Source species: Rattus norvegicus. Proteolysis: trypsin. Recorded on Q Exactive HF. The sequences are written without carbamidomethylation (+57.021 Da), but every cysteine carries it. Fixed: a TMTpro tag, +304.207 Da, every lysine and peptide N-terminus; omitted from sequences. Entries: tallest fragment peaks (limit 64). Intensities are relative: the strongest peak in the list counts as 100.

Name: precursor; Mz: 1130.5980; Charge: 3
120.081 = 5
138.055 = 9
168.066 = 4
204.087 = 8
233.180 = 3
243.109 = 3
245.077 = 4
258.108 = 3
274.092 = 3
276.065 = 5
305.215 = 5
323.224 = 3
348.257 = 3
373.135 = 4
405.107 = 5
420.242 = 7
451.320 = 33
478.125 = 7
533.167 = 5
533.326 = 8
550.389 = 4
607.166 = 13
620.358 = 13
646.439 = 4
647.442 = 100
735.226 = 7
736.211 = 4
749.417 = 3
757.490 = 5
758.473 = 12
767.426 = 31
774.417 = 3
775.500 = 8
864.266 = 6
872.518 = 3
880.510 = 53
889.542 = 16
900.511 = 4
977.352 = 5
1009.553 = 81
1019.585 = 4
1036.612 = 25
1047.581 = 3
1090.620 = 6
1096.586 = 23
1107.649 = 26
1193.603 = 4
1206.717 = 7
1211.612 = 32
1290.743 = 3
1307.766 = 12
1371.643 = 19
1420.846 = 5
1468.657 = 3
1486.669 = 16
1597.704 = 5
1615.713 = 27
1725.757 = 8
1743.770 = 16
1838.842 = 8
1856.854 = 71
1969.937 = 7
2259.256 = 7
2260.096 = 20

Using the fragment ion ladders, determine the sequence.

Neutral precursor mass: 3388.772 Da, from m/z 1130.5980 at charge 3+.

y ladder from the C-terminus, baseline water + proton = 19.018:
y1 451.320: +432.302 = K(+304.21)
y2 550.389: +99.069 = V
y3 647.442: +97.053 = P
y4 775.500: +128.058 = Q
y5 889.542: +114.042 = N
y6 1036.612: +147.070 = F
y7 1107.649: +71.037 = A
y8 1206.717: +99.068 = V
y9 1307.766: +101.049 = T
y10 1420.846: +113.080 = L/I
The whole peptide (MH+) lies 1968.93 above the last y ion, matching an unresolved gap

b ladder, starting at 1.007 for a proton, read from the N-terminus:
b1 420.242: +419.235 = D with the terminal +304.21
b2 533.326: +113.084 = L/I
b3 620.358: +87.032 = S
b4 767.426: +147.068 = F
b5 880.510: +113.084 = L/I
b6 1009.553: +129.043 = E
b7 1096.586: +87.033 = S
b8 1211.612: +115.026 = D
b9 1371.643: +160.031 = C(+57.02)
b10 1486.669: +115.026 = D
b11 1615.713: +129.044 = E
b12 1743.770: +128.057 = Q
b13 1856.854: +113.084 = L/I
b14 1969.937: +113.083 = L/I

Record: peptide DLSFLESDCDEQLLITVAFNQPVK, matched; mass 3388.772 Da, calculated. The masses do not tell L from I, so that choice is not read from the ladders.

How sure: secure
Fragment matches:
ion	m/z
immonium F	120.081
NQ internal	243.109
DE internal	245.077
EQ internal	258.108
DC internal	276.065
intact tag	305.215
DEQ internal	373.135
CDE internal	405.107
b1	420.242
y1	451.320
SDCD internal	478.125
CDEQ internal	533.167
b2	533.326
y2	550.389
b3	620.358
y3	647.442
b4-H2O	749.417
y4-H2O	757.490
y4-NH3	758.473
b4	767.426
y4	775.500
y5-NH3	872.518
b5	880.510
y5	889.542
b6	1009.553
y6-NH3	1019.585
y6	1036.612
y7-NH3	1090.620
b7	1096.586
y7	1107.649
b8-H2O	1193.603
y8	1206.717
b8	1211.612
y9-NH3	1290.743
y9	1307.766
b9	1371.643
y10	1420.846
b10-H2O	1468.657
b10	1486.669
b11-H2O	1597.704
b11	1615.713
b12-H2O	1725.757
b12	1743.770
b13-H2O	1838.842
b13	1856.854
b14	1969.937